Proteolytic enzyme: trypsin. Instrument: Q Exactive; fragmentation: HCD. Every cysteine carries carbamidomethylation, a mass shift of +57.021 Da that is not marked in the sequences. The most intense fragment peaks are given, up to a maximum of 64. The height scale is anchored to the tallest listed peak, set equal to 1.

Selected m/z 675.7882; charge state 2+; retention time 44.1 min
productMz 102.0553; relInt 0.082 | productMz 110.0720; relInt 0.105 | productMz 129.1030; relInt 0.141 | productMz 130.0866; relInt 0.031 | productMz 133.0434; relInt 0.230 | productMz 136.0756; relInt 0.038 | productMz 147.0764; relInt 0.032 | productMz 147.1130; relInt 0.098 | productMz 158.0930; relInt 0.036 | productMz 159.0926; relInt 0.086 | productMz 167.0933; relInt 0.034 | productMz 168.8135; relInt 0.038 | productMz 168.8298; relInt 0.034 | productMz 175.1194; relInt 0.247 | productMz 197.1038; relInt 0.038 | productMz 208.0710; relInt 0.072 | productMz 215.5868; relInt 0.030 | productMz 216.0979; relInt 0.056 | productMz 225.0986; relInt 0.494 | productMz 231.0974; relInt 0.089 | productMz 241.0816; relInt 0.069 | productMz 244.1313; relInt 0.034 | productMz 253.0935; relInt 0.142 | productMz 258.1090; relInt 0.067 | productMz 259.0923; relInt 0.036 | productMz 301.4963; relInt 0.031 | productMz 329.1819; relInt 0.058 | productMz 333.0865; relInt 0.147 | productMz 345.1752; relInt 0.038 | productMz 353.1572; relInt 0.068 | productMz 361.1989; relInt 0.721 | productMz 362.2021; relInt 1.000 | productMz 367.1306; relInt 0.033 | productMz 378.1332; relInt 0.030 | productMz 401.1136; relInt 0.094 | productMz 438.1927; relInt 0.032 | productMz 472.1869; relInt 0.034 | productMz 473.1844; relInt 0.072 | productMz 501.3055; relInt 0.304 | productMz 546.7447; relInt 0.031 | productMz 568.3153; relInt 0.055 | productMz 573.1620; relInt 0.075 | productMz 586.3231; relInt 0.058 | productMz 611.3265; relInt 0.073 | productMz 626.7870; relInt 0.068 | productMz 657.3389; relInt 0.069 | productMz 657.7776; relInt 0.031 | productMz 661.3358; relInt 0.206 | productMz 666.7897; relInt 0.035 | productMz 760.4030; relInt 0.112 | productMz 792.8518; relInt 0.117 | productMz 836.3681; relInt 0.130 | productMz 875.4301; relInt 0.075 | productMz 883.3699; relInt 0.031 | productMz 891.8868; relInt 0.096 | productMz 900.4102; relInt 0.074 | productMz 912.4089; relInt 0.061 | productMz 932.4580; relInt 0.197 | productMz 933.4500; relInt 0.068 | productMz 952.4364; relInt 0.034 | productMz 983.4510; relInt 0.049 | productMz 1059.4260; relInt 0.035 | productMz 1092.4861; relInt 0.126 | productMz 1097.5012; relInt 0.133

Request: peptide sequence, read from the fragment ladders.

The neutral mass calculated from the precursor m/z 675.7882 and charge 2+ is 1349.562 Da.

y-ion series, C-terminus onward, starting at 19.018 (water plus a proton):
y1 147.1130: +128.0952 = K
y ion 501.3055: +354.1925 = a gap of unknown composition
y ion 661.3358: +160.0303 = C(+57.02)
y ion 760.4030: +99.0672 = V
y ion 875.4301: +115.0271 = D
y ion 932.4580: +57.0279 = G
y ion 1092.4861: +160.0281 = C(+57.02)
Last y ion to MH+: 258.08 = perhaps E + E

Result: <258.08>CGDVC<354.1925>K, incomplete where a mass is shown.

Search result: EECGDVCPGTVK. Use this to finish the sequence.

The gap of 258.08 is EE, calculated 258.085.
The gap of 354.1925 is PGTV, calculated 354.190.
Peptide mass: 1349.559 Da (calculated).

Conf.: firm
Ions assigned:
- y5, 501.31
- immonium C(cam), 133.04
- y6, 661.34
- y9, 932.46
- int CGD, 333.09
- y1-H2O, 129.10
- y10, 1092.49
- y7, 760.40
- y1, 147.11
- b3-H2O, 401.11
- a2, 231.10
- a1, 102.06
- y8, 875.43
- b5-H2O, 573.16
- b2-H2O, 241.08
- b2, 259.09
- precursor-H2O^2+, 666.79
- int DVCP, 472.19
- y10^2+, 546.74
- y1-NH3, 130.09